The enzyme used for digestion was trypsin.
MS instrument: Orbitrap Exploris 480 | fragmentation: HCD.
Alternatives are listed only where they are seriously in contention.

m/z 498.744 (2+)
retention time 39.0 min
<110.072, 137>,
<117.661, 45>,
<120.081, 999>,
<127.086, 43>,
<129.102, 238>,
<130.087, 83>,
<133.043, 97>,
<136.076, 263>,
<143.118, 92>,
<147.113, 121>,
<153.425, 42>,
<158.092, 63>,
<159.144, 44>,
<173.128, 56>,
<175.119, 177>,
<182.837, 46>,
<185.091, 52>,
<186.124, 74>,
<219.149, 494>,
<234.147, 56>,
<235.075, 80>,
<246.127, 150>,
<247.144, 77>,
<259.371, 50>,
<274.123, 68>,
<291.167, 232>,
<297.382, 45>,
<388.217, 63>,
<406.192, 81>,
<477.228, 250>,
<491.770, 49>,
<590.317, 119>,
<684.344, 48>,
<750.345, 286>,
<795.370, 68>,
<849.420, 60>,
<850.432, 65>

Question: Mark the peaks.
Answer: 147.113 (y1 +K) | 234.147 (y2 +S) | 291.167 (y3 +G) | 406.192 (y4 +D) | 477.228 (y5 +A) | 590.317 (y6 +I) | 750.345 (y7 +C(+57.02)) | 849.420 (y8 +V) | 247.144 (b2 +FV) | 129.102 (y1-H2O) | 130.087 (y1-NH3) | 219.149 (a2) | 246.127 (internal C(+57.02)I-CO) | 274.123 (internal C(+57.02)I) | 120.081 (immonium F) | 133.043 (immonium C(cam))

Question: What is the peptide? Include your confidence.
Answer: FVC(+57.02)IADGSK (prob. 0.99)

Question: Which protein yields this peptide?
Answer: Ribose-5-phosphate isomerase A (cbbI2, Q1LLK9), residues 117 to 125.